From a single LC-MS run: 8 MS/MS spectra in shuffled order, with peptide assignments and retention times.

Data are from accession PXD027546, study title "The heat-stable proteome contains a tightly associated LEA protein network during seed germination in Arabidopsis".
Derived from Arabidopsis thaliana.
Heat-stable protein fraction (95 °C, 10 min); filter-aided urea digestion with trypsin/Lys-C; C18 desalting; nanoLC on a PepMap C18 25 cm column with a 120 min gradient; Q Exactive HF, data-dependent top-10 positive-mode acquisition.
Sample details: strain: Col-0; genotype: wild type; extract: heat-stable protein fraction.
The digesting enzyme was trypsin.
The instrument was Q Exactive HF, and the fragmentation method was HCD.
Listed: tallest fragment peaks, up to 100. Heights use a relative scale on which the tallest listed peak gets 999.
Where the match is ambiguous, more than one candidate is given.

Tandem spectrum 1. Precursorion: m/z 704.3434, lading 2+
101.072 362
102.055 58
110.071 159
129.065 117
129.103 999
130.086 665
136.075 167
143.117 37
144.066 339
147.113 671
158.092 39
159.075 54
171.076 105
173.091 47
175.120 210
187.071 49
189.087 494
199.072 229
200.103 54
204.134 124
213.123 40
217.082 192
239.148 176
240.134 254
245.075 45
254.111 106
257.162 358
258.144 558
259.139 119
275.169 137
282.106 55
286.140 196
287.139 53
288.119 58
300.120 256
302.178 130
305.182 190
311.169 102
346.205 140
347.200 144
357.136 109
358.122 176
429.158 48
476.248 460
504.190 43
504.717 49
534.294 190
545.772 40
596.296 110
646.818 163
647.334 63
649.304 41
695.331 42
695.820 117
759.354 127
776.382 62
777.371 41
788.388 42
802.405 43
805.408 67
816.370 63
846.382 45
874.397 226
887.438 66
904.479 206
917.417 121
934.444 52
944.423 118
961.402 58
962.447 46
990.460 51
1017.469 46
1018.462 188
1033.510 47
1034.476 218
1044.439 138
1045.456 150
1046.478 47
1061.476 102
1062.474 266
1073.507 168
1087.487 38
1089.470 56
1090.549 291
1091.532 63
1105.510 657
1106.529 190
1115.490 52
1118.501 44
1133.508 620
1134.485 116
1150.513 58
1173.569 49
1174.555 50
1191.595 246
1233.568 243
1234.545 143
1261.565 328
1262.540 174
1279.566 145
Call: DTTGEVRDSTAQK
Probability: 0.90
Close rivals: none close
Peak identities: 101.072 [imm Q], 102.055 [imm E], 129.103 [y1-18], 130.086 [y1-17], 147.113 [y1], 159.075 [internal-TG], 173.091 [internal-TA], 187.071 [internal-GE], 189.087 [a2], 199.072 [b2-18], 200.103 [internal-AQ], 217.082 [b2], 258.144 [y2-17], 275.169 [y2], 286.140 [internal-GEV], 288.119 [internal-TGE], 300.120 [b3-18], 346.205 [y3], 357.136 [b4-18], 504.190 [b5], 534.294 [y5], 545.772 [y10(2+)], 596.296 [y11(2+)], 646.818 [y12(2+)], 649.304 [y6], 695.331 [p-18(2+)], 695.820 [p-17(2+)], 759.354 [b7], 788.388 [y7-17], 805.408 [y7], 874.397 [b8], 887.438 [y8-17], 904.479 [y8], 961.402 [b9], 1033.510 [y9], 1044.439 [b10-18], 1045.456 [b10-17], 1062.474 [b10], 1073.507 [y10-17], 1090.549 [y10], 1105.510 [a11], 1115.490 [b11-18], 1133.508 [b11], 1173.569 [y11-18], 1174.555 [y11-17], 1191.595 [y11], 1233.568 [a12], 1261.565 [b12]
Elution time: 18.1 minutes

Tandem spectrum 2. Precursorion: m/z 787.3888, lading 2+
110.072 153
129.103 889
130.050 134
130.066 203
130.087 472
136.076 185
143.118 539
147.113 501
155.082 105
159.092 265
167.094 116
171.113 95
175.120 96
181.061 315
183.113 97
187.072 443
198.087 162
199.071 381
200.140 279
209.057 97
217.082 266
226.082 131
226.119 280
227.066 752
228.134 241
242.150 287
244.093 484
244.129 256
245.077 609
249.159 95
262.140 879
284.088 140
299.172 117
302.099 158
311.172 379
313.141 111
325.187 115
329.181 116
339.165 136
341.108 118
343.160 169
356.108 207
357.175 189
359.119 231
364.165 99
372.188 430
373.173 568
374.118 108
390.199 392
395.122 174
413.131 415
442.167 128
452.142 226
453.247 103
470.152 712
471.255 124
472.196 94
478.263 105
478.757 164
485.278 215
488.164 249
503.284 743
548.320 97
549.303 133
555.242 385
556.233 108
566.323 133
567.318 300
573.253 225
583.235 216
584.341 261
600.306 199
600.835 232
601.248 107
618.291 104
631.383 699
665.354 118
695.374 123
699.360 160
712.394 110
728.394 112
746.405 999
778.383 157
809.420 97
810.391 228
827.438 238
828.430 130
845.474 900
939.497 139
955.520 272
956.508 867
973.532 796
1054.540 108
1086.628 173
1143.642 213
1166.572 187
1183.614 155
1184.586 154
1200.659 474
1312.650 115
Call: EDEGGIQVDKLQDK
Probability: 0.99
Close rivals: none close
Peak identities: 129.103 [y1-18], 130.087 [y1-17], 143.118 [internal-GI-28], 147.113 [y1], 171.113 [internal-GI], 187.072 [internal-EG], 200.140 [internal-QV-28], 217.082 [a2], 227.066 [b2-18], 228.134 [internal-QV], 242.150 [internal-IQ], 244.093 [internal-QD], 244.129 [y2-18], 245.077 [b2], 262.140 [y2], 284.088 [internal-DEG-18], 299.172 [internal-GIQ], 302.099 [internal-DEG], 343.160 [internal-QVD], 356.108 [b3-18], 357.175 [internal-LQD], 359.119 [internal-DEGG], 372.188 [y3-18], 373.173 [y3-17], 374.118 [b3], 390.199 [y3], 413.131 [b4-18], 470.152 [b5-18], 471.255 [internal-QVDK], 478.263 [y8-18(2+)], 478.757 [y8-17(2+)], 485.278 [y4-18], 488.164 [b5], 503.284 [y4], 573.253 [a6], 583.235 [b6-18], 600.835 [y11(2+)], 601.248 [b6], 631.383 [y5], 665.354 [y12(2+)], 728.394 [y6-18], 746.405 [y6], 778.383 [p-18(2+)], 845.474 [y7], 955.520 [y8-18], 956.508 [y8-17], 973.532 [y8], 1086.628 [y9], 1143.642 [y10], 1166.572 [b11-18], 1184.586 [b11], 1200.659 [y11], 1312.650 [b12]
Elution time: 34.7 minutes

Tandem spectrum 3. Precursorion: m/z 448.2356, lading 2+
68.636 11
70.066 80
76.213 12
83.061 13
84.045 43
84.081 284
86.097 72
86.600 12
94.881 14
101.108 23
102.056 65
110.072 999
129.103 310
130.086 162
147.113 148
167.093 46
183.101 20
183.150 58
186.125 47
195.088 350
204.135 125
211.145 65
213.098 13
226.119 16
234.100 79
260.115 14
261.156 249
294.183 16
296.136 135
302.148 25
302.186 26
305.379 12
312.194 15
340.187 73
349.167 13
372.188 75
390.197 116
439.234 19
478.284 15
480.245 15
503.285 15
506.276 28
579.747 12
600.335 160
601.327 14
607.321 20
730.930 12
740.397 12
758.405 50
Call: HGTPLEGGK
Probability: 0.99
Close rivals: none close
Peak identities: 70.066 [imm P], 84.045 [imm E-18], 84.081 [imm K-17], 86.097 [imm L/I], 101.108 [imm K], 102.056 [imm E], 110.072 [imm H], 129.103 [y1-18], 130.086 [y1-17], 147.113 [y1], 167.093 [a2], 183.150 [internal-PL-28], 186.125 [y2-18], 195.088 [b2], 204.135 [y2], 211.145 [internal-PL], 261.156 [y3], 294.183 [internal-TPL-18], 296.136 [b3], 312.194 [internal-TPL], 340.187 [internal-PLE], 372.188 [y4-18], 390.197 [y4], 439.234 [p-18(2+)], 503.285 [y5], 506.276 [b5], 600.335 [y6], 740.397 [y8-18], 758.405 [y8]
Elution time: 6.6 minutes

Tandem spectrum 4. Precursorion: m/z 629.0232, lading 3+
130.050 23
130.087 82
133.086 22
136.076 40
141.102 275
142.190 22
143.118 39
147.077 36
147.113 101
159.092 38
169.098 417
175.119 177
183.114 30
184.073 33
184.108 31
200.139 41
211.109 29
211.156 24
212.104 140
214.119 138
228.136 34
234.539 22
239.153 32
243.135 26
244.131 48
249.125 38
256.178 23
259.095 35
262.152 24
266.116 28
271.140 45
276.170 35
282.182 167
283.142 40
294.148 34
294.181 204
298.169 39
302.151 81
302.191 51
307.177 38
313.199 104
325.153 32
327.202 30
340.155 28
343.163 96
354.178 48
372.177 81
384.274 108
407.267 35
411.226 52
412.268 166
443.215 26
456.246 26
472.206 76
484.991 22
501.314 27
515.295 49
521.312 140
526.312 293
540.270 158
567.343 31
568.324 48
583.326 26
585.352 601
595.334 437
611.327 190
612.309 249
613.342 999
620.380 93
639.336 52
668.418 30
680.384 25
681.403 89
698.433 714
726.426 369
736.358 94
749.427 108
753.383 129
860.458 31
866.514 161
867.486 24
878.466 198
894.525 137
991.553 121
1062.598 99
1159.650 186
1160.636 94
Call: RVGVNSIPAIEEVNIFK
Probability: 0.99
Close rivals: none close
Peak identities: 130.087 [y1-17], 141.102 [internal-PA-28], 147.113 [y1], 169.098 [internal-PA], 200.139 [internal-NI-28], 214.119 [internal-VN], 228.136 [internal-NI], 239.153 [b2-17], 243.135 [internal-IE], 256.178 [b2], 259.095 [internal-EE], 271.140 [internal-GVN], 276.170 [y2-18], 282.182 [internal-IPA], 294.181 [y2], 298.169 [b6-18(2+)], 307.177 [b6(2+)], 313.199 [b3], 325.153 [internal-EVN-18], 327.202 [internal-VNI], 343.163 [internal-EVN], 372.177 [internal-IEE], 384.274 [a4], 407.267 [y3], 411.226 [internal-PAIE], 412.268 [b4], 443.215 [internal-AIEE], 456.246 [internal-EVNI], 472.206 [internal-EEVN], 521.312 [y4], 526.312 [b5], 540.270 [internal-PAIEE], 585.352 [a6], 595.334 [b6-18], 613.342 [b6], 620.380 [y5], 639.336 [internal-PAIEEV], 680.384 [y12(2+)], 698.433 [a7], 726.426 [b7], 749.427 [y6], 860.458 [y7-18], 878.466 [y7], 894.525 [b9], 991.553 [y8], 1062.598 [y9], 1159.650 [y10]
Elution time: 63.4 minutes

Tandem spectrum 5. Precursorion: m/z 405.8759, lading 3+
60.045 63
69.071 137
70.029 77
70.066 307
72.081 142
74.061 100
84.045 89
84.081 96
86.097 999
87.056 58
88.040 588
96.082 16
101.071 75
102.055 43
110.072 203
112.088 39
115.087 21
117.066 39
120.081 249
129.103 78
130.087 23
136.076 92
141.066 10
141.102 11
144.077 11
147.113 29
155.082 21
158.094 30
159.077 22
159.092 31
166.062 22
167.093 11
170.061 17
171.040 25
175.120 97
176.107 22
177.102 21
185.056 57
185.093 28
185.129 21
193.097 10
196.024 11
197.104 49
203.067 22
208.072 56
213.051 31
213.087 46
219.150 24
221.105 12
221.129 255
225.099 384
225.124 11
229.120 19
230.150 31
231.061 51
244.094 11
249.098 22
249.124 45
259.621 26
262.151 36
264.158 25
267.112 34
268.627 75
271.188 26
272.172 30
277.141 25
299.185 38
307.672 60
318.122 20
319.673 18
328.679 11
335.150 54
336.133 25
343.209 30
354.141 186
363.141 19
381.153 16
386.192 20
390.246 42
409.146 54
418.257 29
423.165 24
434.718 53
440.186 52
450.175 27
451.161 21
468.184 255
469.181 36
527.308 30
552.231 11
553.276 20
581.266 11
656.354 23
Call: TFVPDEHKSR
Probability: 0.99
Close rivals: none close
Peak identities: 60.045 [imm S], 70.066 [imm P], 72.081 [imm V], 74.061 [a1], 84.045 [imm E-18], 84.081 [imm K-17], 88.040 [imm D], 102.055 [imm E], 110.072 [imm H], 112.088 [imm R-17], 120.081 [imm F], 158.094 [y1-17], 175.120 [y1], 221.129 [a2], 249.124 [b2], 262.151 [y2], 264.158 [y4(2+)], 319.673 [y5-18(2+)], 328.679 [y5(2+)], 386.192 [y6(2+)], 390.246 [y3], 434.718 [y7(2+)], 527.308 [y4], 656.354 [y5]
Elution time: 17.0 minutes

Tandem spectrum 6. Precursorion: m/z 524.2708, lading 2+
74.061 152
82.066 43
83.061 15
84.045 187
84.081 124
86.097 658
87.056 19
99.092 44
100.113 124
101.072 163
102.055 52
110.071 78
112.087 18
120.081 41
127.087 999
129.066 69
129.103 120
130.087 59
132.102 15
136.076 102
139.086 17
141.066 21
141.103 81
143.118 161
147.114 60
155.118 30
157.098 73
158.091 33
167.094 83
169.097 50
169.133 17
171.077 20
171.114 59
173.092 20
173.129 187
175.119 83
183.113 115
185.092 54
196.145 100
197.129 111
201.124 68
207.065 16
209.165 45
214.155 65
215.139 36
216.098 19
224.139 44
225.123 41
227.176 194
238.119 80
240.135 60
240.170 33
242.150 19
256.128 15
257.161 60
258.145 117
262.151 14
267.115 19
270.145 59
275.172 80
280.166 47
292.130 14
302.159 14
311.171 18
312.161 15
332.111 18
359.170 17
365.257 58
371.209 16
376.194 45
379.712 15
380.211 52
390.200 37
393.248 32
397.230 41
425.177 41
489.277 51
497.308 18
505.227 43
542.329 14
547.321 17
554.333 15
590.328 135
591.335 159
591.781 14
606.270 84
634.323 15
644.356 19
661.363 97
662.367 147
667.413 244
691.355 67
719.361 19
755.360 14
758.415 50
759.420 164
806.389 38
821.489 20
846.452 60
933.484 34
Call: QLSLTDDQK
Probability: 0.99
Close rivals: none close
Peak identities: 74.061 [imm T], 84.045 [imm Q-17], 84.081 [imm K-17], 86.097 [imm L/I], 101.072 [a1], 129.103 [y1-18], 130.087 [y1-17], 147.114 [y1], 214.155 [a2], 224.139 [b2-18], 225.123 [b2-17], 242.150 [b2], 257.161 [y2-18], 258.145 [y2-17], 275.172 [y2], 311.171 [b3-18], 312.161 [b3-17], 332.111 [internal-TDD], 390.200 [y3], 505.227 [y4], 606.270 [y5], 719.361 [y6], 755.360 [b7-18], 806.389 [y7]
Likely interfering peptide: LSSPATLNSR, charge 2, m/z 523.29; its peaks: 175.119 [y1], 201.124 [b2], 262.151 [y2], 376.194 [y3], 489.277 [y4], 590.328 [y5], 661.363 [y6], 758.415 [y7]
Elution time: 29.6 minutes

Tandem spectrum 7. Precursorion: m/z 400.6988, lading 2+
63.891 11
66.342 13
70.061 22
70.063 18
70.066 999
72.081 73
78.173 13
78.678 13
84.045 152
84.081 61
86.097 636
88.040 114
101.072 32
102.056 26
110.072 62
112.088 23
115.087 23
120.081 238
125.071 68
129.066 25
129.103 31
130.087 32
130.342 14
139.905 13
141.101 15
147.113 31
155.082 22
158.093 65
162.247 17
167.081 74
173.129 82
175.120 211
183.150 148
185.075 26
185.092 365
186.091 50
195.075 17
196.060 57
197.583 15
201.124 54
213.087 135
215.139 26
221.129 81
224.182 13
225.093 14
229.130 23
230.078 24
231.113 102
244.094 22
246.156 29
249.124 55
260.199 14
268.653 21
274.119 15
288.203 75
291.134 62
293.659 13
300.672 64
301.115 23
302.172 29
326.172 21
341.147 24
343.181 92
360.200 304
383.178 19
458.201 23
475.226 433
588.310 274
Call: DPLDNAR
Probability: 0.99
Close rivals: none close
Peak identities: 70.066 [imm P], 86.097 [imm L/I], 88.040 [a1], 112.088 [imm R-17], 158.093 [y1-17], 175.120 [y1], 185.092 [a2], 195.075 [b2-18], 213.087 [b2], 229.130 [y2-17], 230.078 [internal-DN], 246.156 [y2], 301.115 [internal-DNA], 326.172 [b3], 343.181 [y6(2+)], 360.200 [y3], 458.201 [y4-17], 475.226 [y4], 588.310 [y5]
Elution time: 24.1 minutes

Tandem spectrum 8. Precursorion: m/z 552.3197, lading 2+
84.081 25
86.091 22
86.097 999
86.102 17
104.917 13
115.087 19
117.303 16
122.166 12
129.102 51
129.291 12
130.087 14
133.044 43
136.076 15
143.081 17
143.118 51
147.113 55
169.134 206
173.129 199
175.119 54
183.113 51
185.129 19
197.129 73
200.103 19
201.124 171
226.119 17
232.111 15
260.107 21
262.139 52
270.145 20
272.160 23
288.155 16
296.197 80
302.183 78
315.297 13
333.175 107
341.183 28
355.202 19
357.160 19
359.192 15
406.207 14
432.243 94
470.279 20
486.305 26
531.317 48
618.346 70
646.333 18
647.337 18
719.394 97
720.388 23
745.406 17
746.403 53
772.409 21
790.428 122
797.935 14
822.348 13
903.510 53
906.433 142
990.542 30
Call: ISLATSVVADK
Probability: 0.99
Close rivals: none close
Peak identities: 84.081 [imm K-17], 86.097 [imm L/I], 129.102 [y1-18], 130.087 [y1-17], 147.113 [y1], 173.129 [a2], 183.113 [b2-18], 185.129 [internal-LA], 201.124 [b2], 262.139 [y2], 270.145 [internal-TSV-18], 272.160 [internal-SLA], 288.155 [internal-TSV], 296.197 [b3-18], 333.175 [y3], 359.192 [internal-ATSV], 432.243 [y4], 531.317 [y5], 618.346 [y6], 719.394 [y7], 772.409 [y8-18], 790.428 [y8], 903.510 [y9], 990.542 [y10]
Elution time: 43.4 minutes